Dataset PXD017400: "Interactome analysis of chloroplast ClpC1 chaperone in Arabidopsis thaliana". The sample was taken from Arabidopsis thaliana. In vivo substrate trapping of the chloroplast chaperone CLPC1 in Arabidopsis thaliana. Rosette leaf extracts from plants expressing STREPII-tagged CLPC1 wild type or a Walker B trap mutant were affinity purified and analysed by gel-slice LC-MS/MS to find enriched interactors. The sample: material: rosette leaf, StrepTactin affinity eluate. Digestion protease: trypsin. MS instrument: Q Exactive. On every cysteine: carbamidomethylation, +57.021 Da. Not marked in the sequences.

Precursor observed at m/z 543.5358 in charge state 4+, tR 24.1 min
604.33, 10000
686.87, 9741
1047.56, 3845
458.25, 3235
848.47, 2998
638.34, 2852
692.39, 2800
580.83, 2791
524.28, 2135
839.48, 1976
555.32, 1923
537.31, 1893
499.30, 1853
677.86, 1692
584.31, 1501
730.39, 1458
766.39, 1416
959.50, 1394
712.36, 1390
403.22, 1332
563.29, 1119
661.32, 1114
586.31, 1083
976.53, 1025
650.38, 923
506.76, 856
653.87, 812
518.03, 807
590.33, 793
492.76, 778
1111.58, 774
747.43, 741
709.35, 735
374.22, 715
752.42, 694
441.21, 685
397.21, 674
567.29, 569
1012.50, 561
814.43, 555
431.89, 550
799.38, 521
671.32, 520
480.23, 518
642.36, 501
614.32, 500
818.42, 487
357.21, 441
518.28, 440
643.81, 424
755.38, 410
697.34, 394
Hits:
- VNIEQQSPDIAQGVHGHLTK - near certain
Mods: none; Theoretical neutral mass: 2170.1131 Da; Mass error: +0.5 ppm; Cleavages seen: 10 of 19; Neutral mass: 2170.114 Da; Stretches of unproven order: V1-Q5, G13-V14, G16-K20
Peak annotations: internal-PDIA (397.21), y13+++ (458.25), y10++ (524.28), y5-H2O (537.31), y5 (555.32), y11++ (580.83), b5 (584.31), y12++ (638.34), y13-H2O++ (677.86), y13++ (686.87), y6 (692.39), b6 (712.36), y14++ (730.39), b7 (799.38), y8 (848.47), y9-NH3 (959.50), y9 (976.53), y10 (1047.56)